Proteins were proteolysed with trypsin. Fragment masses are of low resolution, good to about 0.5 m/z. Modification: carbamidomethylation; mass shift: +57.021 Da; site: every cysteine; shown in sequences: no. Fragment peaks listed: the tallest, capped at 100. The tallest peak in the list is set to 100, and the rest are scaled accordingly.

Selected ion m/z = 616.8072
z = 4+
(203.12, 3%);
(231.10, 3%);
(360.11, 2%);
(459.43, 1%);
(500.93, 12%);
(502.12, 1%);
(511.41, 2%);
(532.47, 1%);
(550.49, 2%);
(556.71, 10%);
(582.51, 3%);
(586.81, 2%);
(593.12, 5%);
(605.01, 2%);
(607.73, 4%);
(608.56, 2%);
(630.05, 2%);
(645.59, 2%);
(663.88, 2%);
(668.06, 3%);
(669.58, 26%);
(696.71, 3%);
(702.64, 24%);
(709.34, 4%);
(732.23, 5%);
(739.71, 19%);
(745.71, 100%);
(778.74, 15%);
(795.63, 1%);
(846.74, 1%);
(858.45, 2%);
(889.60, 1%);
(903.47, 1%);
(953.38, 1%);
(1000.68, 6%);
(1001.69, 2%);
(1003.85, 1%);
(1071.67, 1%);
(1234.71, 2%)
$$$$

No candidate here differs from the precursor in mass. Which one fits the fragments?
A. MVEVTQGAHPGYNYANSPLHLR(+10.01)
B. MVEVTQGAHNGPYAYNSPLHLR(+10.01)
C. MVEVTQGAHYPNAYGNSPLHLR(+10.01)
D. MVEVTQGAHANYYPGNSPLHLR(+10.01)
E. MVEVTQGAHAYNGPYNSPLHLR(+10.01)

Option D: MVEVTQGAHANYYPGNSPLHLR(+10.01). Counting the matched b and y ions gives 14 for A, 14 for B, 17 for C, 19 for D and 15 for E.

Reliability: 0.85
Not ruled out: MVEVTQGAHANYYPGNPPLHLR, probability 0.15
Peak identities for the leading candidate:
* 1000.68 = y9
* 500.93 = y9++
* 582.51 = y10++
* 593.12 = y16+++
* 669.58 = y18+++
* 702.64 = y19+++
* 745.71 = y20+++
* 778.74 = y21+++
* 231.10 = b2
* 360.11 = b3
* 203.12 = a2
* 739.71 = y20-H2O+++ or y20-NH3+++
* 1001.69 = y9 13C